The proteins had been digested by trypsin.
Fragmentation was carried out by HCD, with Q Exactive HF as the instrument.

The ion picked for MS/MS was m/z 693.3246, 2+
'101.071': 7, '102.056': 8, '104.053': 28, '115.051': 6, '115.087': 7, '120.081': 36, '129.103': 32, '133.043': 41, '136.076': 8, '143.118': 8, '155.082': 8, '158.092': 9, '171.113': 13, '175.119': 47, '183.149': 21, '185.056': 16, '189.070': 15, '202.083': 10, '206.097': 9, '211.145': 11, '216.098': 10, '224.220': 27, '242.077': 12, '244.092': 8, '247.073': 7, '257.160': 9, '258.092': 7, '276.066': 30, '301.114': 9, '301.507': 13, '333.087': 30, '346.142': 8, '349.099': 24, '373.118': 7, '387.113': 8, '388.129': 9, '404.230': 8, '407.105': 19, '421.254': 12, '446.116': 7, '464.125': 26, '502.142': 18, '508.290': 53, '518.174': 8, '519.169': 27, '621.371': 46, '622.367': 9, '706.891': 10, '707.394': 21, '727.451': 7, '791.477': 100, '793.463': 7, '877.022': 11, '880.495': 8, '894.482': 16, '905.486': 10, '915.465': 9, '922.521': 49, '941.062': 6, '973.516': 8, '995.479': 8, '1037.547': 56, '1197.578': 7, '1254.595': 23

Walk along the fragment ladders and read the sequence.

Since the precursor at m/z 693.3246 has charge 2+, its neutral mass is 1384.635 Da.

y-ion series, C-terminus onward, starting at 19.018 (water plus a proton):
y1 175.119: +156.101 = R
y3 421.254: +246.135 = perhaps F + V (order unknown)
y4 508.290: +87.036 = S
y5 621.371: +113.081 = L/I
y7 791.477: +170.106 = perhaps A + V, or G + L/I (order unknown)
y8 922.521: +131.044 = M
y9 1037.547: +115.026 = D
y10 1197.578: +160.031 = C(+57.02)
y11 1254.595: +57.017 = G
Gap from the last y ion to MH+: 131.05 = M

b ladder from the N-terminus, baseline proton = 1.007:
b2 189.070: +188.063 = perhaps G + M, or S + T (order unknown)
b3 349.099: +160.029 = C(+57.02)
b4 464.125: +115.026 = D

Reading, N- to C-terminus: MGC[Carbamidomethyl]DM[170.106]LS[246.135]R (unresolved stretches are given as masses). L stands for leucine or isoleucine, which have the same mass.

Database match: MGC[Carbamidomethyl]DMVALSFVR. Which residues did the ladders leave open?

The gap of 170.106 is VA, calculated 170.106.
The gap of 246.135 is FV, calculated 246.137.
The whole peptide comes to 1384.630 Da, against 1384.635 measured.

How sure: 0.99
What each peak is:
imm. M	104.053
imm. F	120.081
imm. C(cam)	133.043
VA-CO internal	143.118
y1-NH3	158.092
VA internal	171.113
y1	175.119
b2	189.070
DM internal	247.073
y2-NH3	257.160
C[Carbamidomethyl]D internal	276.066
GC[Carbamidomethyl]D internal	333.087
DMV internal	346.142
b3	349.099
y3-NH3	404.230
C[Carbamidomethyl]DM internal	407.105
y3	421.254
b4-H2O	446.116
b4	464.125
y4	508.290
y5	621.371
y7	791.477
y8-NH3	905.486
y8	922.521
y9	1037.547
y10	1197.578
y11	1254.595